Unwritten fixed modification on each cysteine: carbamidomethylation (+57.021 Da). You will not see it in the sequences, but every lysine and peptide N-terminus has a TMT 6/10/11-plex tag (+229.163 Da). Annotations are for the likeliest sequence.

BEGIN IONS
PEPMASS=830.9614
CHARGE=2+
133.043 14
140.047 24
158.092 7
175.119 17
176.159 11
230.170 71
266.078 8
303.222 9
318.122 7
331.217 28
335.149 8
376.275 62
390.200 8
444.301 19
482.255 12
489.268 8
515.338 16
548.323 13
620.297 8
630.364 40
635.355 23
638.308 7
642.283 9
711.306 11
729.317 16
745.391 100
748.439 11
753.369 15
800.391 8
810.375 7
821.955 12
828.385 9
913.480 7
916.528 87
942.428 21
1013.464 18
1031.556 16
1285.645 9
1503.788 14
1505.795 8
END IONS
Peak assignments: y1 at 376.275, y3 at 548.323, y4 at 635.355, y5 at 748.439, y7 at 916.528, y8 at 1031.556, b1 at 331.217, b2 at 444.301, b3 at 515.338, b4 at 630.364, b5 at 745.391, b7 at 913.480, b11 at 1285.645, a1 at 303.222, precursor-H2O++ at 821.955, intact tag at 230.170
ID: TLADDPALSGDK 99%
Modifications: only the fixed ones | Molecular formula: C66[13C]8H123N15[15N]2O25 | Share of listed intensity explained: 66% | Backbone bonds with an ion: 9 of 11

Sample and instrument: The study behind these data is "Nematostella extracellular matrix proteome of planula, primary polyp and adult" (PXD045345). The biological source of the sample is Nematostella vectensis. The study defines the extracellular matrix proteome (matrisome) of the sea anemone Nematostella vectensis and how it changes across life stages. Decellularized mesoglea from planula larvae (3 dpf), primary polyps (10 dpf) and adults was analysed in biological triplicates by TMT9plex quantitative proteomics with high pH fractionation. Recorded for this sample: material: decellularized mesoglea (extracellular matrix). Proteins were cut into peptides with trypsin. MS/MS acquired on Q Exactive.